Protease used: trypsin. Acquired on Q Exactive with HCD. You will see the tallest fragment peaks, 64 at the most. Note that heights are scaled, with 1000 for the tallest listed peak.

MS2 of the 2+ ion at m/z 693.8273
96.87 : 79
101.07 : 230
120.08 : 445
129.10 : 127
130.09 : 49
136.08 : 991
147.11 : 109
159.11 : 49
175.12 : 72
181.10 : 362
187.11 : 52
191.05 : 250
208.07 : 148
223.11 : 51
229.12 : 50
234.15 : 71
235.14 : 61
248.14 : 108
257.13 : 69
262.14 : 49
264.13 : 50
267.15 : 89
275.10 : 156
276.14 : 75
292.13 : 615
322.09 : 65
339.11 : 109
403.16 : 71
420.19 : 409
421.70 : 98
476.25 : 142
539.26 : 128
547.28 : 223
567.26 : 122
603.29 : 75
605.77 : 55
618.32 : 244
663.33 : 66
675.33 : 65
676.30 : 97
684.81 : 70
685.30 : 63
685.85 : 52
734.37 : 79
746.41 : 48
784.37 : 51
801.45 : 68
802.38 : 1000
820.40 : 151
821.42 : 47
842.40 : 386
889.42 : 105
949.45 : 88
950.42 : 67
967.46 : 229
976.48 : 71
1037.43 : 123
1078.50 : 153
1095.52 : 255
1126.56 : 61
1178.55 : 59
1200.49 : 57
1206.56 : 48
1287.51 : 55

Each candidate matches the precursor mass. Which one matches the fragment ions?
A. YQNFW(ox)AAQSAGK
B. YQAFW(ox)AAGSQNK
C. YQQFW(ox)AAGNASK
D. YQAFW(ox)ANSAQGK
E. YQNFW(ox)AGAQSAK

Answer: C

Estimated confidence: 90%
Ion assignments: 101.07 -> immonium Q, 120.08 -> immonium F, 129.10 -> y1-H2O, 130.09 -> y1-NH3, 136.08 -> immonium Y, 147.11 -> y1, 234.15 -> y2, 248.14 -> internal-QF-CO, 257.13 -> internal-QQ, 264.13 -> a2, 275.10 -> b2-NH3, 276.14 -> internal-QF, 292.13 -> b2, 403.16 -> b3-NH3, 420.19 -> b3, 476.25 -> y5, 539.26 -> y10-H2O 2+, 547.28 -> y6, 567.26 -> b4, 603.29 -> y11-H2O 2+, 618.32 -> y7, 684.81 -> parent-H2O 2+, 802.38 -> y8-H2O, 820.40 -> y8, 949.45 -> y9-H2O, 950.42 -> b8-H2O, 967.46 -> y9, 1078.50 -> y10-NH3, 1095.52 -> y10, 1206.56 -> y11-NH3